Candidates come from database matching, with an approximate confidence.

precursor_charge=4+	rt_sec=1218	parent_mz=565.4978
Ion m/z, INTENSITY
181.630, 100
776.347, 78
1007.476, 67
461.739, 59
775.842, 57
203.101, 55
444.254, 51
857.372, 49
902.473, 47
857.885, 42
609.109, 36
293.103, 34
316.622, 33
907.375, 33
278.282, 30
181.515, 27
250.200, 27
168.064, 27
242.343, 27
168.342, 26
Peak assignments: 1007.476: y8 | 775.842: y12++ | 857.372: y13++ | 203.101: a2 | 776.347: y12++ isotope
Ranking:
- TESEVYYENHPQSYYHGR (prob. 0.60)
- something else (prob. 0.40)
Precursor neutral mass: 2257.962 Da

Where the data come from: This sample is of Saccharomyces cerevisiae origin. Experimental condition: strain: BY4741; material: isolated vacuoles; genotype: vps35 deletion; time: stationary phase. The peptides result from digestion with trypsin. The spectra come from Orbitrap Eclipse, and fragmentation was by HCD.